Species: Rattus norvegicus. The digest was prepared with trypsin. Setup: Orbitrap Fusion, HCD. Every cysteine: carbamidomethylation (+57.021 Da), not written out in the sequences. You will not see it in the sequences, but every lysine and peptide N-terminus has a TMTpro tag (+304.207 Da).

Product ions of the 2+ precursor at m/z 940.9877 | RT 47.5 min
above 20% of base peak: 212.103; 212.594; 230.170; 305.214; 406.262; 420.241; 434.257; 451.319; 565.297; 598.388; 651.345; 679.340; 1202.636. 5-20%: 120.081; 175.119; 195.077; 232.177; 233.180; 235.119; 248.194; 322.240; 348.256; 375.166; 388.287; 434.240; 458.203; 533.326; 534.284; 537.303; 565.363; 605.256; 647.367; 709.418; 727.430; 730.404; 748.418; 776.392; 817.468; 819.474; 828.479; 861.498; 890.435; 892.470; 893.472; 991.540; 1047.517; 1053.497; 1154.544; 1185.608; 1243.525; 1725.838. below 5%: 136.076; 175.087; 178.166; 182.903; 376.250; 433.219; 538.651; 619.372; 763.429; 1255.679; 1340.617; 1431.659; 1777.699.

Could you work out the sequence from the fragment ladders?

The 2+ precursor at m/z 940.9877 corresponds to a neutral mass of 1879.961 Da.

Beginning at water plus a proton (19.018), read the y ions from the C-terminus:
y1 451.319: +432.301 = K(+304.21)
y2 598.388: +147.069 = F
y3 727.430: +129.042 = E
y4 828.479: +101.049 = T
y5 991.540: +163.061 = Y
y7 1202.636: +211.096 = tentatively N + P, order unknown
Mass difference, last y ion to MH+: 678.33 = an unassigned stretch

b ions: N-terminus first, starting mass one proton (1.007):
b1 434.257: +433.250 = E with the terminal +304.21
b2 565.297: +131.040 = M
b3 679.340: +114.043 = N
b4 776.392: +97.052 = P
b5 890.435: +114.043 = N
b6 1053.497: +163.062 = Y
b7 1154.544: +101.047 = T
Last b ion to MH+ minus water: 708.41 = an unassigned stretch

The peptide in the match is EMNPNYTEFK, at 1879.964 Da by calculation.

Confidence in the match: 99%
Peaks accounted for: 434.257 = b1, 679.340 = b3, 451.319 = y1, 598.388 = y2, 305.214 = intact tag, 565.297 = b2, 406.262 = a1, 212.103 = internal NP, 1202.636 = y7, 651.345 = a3, 890.435 = b5, 828.479 = y4, 727.430 = y3, 991.540 = y5, 1053.497 = b6, 375.166 = internal PNY, 537.303 = a2, 709.418 = y3-H2O, 776.392 = b4, 605.256 = internal PNYTE, 1154.544 = b7, 1185.608 = y7-NH3, 120.081 = immonium F, 136.076 = immonium Y